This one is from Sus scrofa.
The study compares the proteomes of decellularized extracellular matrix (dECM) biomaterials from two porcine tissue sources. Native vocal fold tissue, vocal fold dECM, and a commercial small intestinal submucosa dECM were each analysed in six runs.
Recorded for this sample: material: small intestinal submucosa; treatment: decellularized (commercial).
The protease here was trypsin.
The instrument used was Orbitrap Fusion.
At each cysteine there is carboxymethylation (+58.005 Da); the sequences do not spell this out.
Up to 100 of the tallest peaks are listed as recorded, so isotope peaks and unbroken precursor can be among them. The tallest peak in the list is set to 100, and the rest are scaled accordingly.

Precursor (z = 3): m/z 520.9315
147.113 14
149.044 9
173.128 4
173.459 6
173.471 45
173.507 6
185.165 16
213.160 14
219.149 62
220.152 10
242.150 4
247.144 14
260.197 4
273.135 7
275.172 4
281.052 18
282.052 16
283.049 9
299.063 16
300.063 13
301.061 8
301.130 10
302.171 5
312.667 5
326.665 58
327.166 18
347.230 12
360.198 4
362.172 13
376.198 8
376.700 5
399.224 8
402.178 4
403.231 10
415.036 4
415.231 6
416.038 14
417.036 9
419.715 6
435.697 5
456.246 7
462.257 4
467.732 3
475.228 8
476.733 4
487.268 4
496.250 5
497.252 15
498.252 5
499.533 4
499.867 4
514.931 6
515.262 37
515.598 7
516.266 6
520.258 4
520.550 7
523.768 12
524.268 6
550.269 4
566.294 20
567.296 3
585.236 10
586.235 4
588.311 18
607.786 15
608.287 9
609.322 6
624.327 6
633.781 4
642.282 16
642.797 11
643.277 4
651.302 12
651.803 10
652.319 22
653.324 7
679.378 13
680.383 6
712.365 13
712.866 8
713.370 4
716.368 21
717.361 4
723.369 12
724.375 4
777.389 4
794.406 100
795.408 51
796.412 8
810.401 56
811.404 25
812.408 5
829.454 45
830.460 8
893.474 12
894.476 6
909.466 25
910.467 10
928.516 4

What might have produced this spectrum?
HYTIHVSNFDSLK - 99%

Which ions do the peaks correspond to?
y1 = 147.113; y2 = 260.197; y3 = 347.230; y4 = 462.257; y5 = 609.322; y6 = 723.369; y7 = 810.401; y8 = 909.466; y9^2+ = 523.768; y12^2+ = 712.365; b2 = 301.130; b3 = 402.178; b4 = 515.262; b5 = 652.319; b5^2+ = 326.665; b6^2+ = 376.198; b7^2+ = 419.715; b8^2+ = 476.733; b9^2+ = 550.269; b10^2+ = 607.786; b11^2+ = 651.302; b4-H2O = 497.252; b8-H2O^2+ = 467.732; a2 = 273.135; a4 = 487.268; a5 = 624.327; p-H2O^3+ = 514.931; b5^2+ isotope = 327.166; b6^2+ isotope = 376.700; b4-H2O isotope = 498.252; b4 isotope = 516.266; y9^2+ isotope = 524.268; b10^2+ isotope = 608.287; b11^2+ isotope = 651.803; b5 isotope = 653.324; y12^2+ isotope = 712.866; y12^2+ 2nd isotope = 713.370; y6 isotope = 724.375; y7 isotope = 811.404; y7 2nd isotope = 812.408; y8 isotope = 910.467
Probably co-isolated: FVDLYGAQK/2 at m/z 520.77, with b2 = 247.144; y2 = 275.172; b3 = 362.172; y4 = 403.231; y5 = 566.294; y6 = 679.378; y7 = 794.406; y8 = 893.474